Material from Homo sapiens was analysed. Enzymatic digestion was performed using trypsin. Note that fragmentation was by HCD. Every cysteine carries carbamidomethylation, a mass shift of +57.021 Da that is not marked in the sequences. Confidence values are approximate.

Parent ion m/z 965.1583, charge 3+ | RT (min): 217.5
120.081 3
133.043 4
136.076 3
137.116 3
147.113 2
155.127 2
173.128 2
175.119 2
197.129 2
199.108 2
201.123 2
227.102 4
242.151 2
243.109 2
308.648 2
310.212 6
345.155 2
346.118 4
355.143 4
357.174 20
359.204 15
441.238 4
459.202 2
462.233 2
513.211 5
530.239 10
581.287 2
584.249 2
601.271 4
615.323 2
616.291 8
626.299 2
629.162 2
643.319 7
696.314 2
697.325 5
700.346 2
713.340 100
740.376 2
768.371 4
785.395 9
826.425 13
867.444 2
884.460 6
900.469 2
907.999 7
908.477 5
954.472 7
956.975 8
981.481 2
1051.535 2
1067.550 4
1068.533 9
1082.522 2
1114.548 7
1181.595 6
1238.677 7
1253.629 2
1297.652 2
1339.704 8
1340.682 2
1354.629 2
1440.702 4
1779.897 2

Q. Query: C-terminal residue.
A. Arginine, R.

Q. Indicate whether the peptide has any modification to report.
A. No, none.

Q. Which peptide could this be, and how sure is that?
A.
* AICNALAAVETPEITSALNQLPPCPSR, probability 99%

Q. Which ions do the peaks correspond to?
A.
| m/z | ion |
|---|---|
| 175.119 | y1 |
| 359.204 | y3 |
| 616.291 | y5 |
| 308.648 | y5(2+) |
| 713.340 | y6 |
| 357.174 | y6(2+) |
| 826.425 | y7 |
| 954.472 | y8 |
| 1068.533 | y9 |
| 1181.595 | y10 |
| 1339.704 | y12 |
| 1440.702 | y13 |
| 1779.897 | y16 |
| 345.155 | b3 |
| 459.202 | b4 |
| 530.239 | b5 |
| 643.319 | b6 |
| 785.395 | b8 |
| 884.460 | b9 |
| 1114.548 | b11 |
| 696.314 | y6-NH3 |
| 513.211 | b5-NH3 |
| 626.299 | b6-NH3 |
| 697.325 | b7-NH3 |
| 768.371 | b8-NH3 |
| 867.444 | b9-NH3 |
| 615.323 | a6 |
| 199.108 | internal TP |
| 227.102 | internal PE |
| 242.151 | internal QL |
| 243.109 | internal NQ |
| 346.118 | internal CNA |
| 355.143 | internal PPC |
| 133.043 | immonium C(cam) |

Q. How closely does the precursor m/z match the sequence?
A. Calculated m/z 965.1564 implies an error of +2.0 ppm.

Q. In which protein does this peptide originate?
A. Phosphatidylinositol 4-phosphate 3-kinase C2 domain-containing subunit beta (PIK3C2B, O00750), residues 538 to 564.

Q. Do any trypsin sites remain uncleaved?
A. No.